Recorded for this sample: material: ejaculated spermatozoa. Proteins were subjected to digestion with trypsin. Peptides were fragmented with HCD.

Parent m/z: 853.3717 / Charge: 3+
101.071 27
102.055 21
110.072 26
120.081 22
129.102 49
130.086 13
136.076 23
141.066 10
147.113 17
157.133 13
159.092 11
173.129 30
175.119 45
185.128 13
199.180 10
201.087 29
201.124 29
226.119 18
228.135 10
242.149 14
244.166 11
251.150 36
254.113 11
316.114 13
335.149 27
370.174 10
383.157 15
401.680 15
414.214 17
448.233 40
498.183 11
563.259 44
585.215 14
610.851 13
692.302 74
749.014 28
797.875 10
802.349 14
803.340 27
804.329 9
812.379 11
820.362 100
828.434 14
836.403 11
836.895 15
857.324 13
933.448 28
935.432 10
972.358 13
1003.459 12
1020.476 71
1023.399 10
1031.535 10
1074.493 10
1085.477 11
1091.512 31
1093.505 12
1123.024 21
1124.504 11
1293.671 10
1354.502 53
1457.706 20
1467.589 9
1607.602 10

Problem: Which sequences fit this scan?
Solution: (pyro)-QAAEDSATEHESDIASLQEDLC(cam)R
Confidence: 99%

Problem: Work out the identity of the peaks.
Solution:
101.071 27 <imm(Q)>
102.055 21 <imm(E)>
110.072 26 <imm(H)>
120.081 22 <?>
129.102 49 <?>
130.086 13 <?>
136.076 23 <?>
141.066 10 <?>
147.113 17 <?>
157.133 13 <internal IA-CO>
159.092 11 <?>
173.129 30 <internal SL-CO>
175.119 45 <y1>
185.128 13 <internal IA>
199.180 10 <?>
201.087 29 <internal AE>
201.124 29 <internal SL>
226.119 18 <a3>
228.135 10 <?>
242.149 14 <internal LQ>
244.166 11 <?>
251.150 36 <?>
254.113 11 <b3>
316.114 13 <internal AED>
335.149 27 <y2>
370.174 10 <?>
383.157 15 <b4>
401.680 15 <y6-H2O²⁺>
414.214 17 <?>
448.233 40 <y3>
498.183 11 <b5>
563.259 44 <y4>
585.215 14 <b6>
610.851 13 <?>
692.302 74 <y5>
749.014 28 <?>
797.875 10 <?>
802.349 14 <y6-H2O>
803.340 27 <y6-NH3>
804.329 9 <b16-H2O²⁺>
812.379 11 <?>
820.362 100 <y6>
828.434 14 <?>
836.403 11 <?>
836.895 15 <?>
857.324 13 <?>
933.448 28 <y7>
935.432 10 <?>
972.358 13 <?>
1003.459 12 <y8-NH3>
1020.476 71 <y8>
1023.399 10 <b10>
1031.535 10 <?>
1074.493 10 <y9-NH3>
1085.477 11 <?>
1091.512 31 <y9>
1093.505 12 <?>
1123.024 21 <?>
1124.504 11 <?>
1293.671 10 <?>
1354.502 53 <b13>
1457.706 20 <?>
1467.589 9 <b14>
1607.602 10 <?>

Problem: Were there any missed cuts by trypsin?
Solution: Zero missed sites.

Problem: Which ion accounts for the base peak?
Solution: m/z 820.362 is assigned as y6, that is, the last 6 residues (QEDLCR), charge 1+.

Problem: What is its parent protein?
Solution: Coiled-coil domain-containing protein 136 (CCDC136, Q96JN2), residues 155 to 177.